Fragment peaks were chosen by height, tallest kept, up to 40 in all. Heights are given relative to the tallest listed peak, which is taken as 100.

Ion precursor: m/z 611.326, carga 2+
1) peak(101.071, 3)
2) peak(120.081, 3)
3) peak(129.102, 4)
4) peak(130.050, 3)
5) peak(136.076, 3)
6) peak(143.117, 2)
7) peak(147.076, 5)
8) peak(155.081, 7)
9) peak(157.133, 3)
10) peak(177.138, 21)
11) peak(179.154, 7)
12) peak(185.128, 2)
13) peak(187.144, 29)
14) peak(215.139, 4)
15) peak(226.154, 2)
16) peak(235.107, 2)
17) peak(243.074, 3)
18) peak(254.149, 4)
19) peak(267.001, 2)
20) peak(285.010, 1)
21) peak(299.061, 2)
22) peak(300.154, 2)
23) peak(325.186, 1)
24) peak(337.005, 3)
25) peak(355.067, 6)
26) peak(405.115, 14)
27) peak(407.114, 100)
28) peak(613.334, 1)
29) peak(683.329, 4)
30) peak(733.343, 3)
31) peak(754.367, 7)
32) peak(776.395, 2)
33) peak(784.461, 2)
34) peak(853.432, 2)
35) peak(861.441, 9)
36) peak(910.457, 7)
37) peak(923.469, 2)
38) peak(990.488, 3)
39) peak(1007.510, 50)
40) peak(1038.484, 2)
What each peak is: Imm-Q 101.071 | y1-NH3 130.050 | y1 147.076 | a2 187.144 | b2 215.139 | int PGV 254.149 | int PGVA 325.186 | y6 683.329 | y7 754.367 | y8 853.432 | y9 910.457 | y10-NH3 990.488 | y10 1007.510
Top candidate: TLPGVAALSDKQ with a sodium ion in place of a proton (+21.982 Da); the site is not settled
ID confidence: 0.90
Alternative assignments: -
From protein: Phosphoglycerate kinase (DASC09_031200, A0AAV5QN90)
Protein positions: 405-416
Neutral mass: 1220.637 Da

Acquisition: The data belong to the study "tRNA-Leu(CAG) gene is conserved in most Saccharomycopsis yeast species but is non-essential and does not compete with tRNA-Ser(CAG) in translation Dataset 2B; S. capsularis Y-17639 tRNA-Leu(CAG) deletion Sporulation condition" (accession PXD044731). Sample source (organism): Saccharomycopsis capsularis. The sample: strain: NRRL Y-17639; genotype: tRNA-Leu(CAG) deletion; material: cells; treatment: sporulation condition; medium: YM agar; time: 24 days at 25 °C. Digestion protease: trypsin. Instrument = Q Exactive. Multiply charged fragments may be listed at their singly charged m/z, since the data were charge-deconvoluted.